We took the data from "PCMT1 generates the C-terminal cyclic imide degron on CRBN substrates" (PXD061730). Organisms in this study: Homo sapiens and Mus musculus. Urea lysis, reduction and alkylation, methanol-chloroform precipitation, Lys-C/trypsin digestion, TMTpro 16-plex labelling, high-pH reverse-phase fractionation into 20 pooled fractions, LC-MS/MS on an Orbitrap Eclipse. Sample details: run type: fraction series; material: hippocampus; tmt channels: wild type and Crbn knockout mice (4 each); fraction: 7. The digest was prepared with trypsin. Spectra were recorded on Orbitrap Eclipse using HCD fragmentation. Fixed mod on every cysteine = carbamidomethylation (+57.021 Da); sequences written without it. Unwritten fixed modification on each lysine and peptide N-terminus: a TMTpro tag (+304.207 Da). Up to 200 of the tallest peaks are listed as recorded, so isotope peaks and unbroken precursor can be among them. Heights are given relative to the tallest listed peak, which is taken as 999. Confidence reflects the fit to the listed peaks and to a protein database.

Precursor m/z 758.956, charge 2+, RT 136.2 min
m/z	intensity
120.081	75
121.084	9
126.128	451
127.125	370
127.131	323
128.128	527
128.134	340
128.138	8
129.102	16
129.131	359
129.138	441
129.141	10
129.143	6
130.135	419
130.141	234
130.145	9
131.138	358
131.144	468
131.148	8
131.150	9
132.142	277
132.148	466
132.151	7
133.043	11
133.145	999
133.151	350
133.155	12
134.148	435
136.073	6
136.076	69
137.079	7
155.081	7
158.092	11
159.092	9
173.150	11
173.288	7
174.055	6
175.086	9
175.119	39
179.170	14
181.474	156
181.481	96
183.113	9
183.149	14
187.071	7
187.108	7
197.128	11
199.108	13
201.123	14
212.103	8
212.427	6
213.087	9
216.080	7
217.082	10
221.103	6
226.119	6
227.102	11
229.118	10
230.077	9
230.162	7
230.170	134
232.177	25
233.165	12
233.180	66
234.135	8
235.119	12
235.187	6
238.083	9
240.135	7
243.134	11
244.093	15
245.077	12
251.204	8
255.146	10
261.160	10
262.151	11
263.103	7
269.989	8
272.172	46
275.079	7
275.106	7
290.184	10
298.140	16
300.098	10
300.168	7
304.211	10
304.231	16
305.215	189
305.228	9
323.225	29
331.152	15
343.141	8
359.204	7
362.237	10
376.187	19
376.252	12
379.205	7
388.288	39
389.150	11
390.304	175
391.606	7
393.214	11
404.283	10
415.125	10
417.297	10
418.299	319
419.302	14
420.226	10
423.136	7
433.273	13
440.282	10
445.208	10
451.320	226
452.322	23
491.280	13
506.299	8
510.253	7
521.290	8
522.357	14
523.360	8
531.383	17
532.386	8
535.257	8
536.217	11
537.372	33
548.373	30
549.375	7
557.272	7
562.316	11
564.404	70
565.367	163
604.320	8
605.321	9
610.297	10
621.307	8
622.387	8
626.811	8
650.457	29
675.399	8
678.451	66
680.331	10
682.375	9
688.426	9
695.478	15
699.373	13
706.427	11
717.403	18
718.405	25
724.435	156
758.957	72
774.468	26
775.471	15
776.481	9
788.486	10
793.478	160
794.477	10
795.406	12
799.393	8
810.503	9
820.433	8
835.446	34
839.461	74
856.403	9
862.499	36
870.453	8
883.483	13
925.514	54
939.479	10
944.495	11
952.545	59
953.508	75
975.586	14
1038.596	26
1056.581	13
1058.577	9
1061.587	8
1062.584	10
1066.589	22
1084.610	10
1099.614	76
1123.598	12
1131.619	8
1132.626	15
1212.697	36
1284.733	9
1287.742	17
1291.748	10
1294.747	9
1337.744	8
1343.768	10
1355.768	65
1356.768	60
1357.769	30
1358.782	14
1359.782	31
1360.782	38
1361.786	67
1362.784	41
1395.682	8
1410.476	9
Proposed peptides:
1. LFLDCLK, almost certain, 99%
Monoisotopic mass: 1515.8980 Da | Intensity explained: 79% | Bonds covered: 6 of 6 | Measured neutral mass: 1515.897 Da | Order not fixed by the main ion series: none
Assignments:
| m/z | ion |
|---|---|
| 451.320 | y1 +K |
| 564.404 | y2 +L |
| 724.435 | y3 +C |
| 839.461 | y4 +D |
| 952.545 | y5 +L |
| 1099.614 | y6 +F |
| 418.299 | b1 +L |
| 565.367 | b2 +F |
| 678.451 | b3 +L |
| 793.478 | b4 +D |
| 953.508 | b5 +C |
| 1066.589 | b6 +L |
| 706.427 | y3-H2O |
| 390.304 | a1 |
| 537.372 | a2 |
| 650.457 | a3 |
| 925.514 | a5 |
| 1038.596 | a6 |
| 758.957 | prec++ |
| 201.123 | internal LD-CO |
| 229.118 | internal LD |
| 233.165 | internal FL-CO |
| 261.160 | internal FL |
| 376.187 | internal FLD |
| 389.150 | internal LDC |
| 536.217 | internal FLDC |
| 120.081 | immonium F |
| 133.043 | immonium C(cam) |
| 305.215 | cleaved tag |
| 126.128 | reporter |
| 127.125 | reporter |
| 127.131 | reporter |
| 128.128 | reporter |
| 128.134 | reporter |
| 128.138 | reporter |
| 129.131 | reporter |
| 129.138 | reporter |
| 129.141 | reporter |
| 129.143 | reporter |
| 130.135 | reporter |
| 130.141 | reporter |
| 130.145 | reporter |
| 131.138 | reporter |
| 131.144 | reporter |
| 131.148 | reporter |
| 131.150 | reporter |
| 132.142 | reporter |
| 132.148 | reporter |
| 132.151 | reporter |
| 133.145 | reporter |
| 133.151 | reporter |
| 133.155 | reporter |
| 134.148 | reporter |
| 121.084 | immonium F M+1 |
| 419.302 | b1 M+1 |
| 452.322 | y1 M+1 |
| 794.477 | b4 M+1 |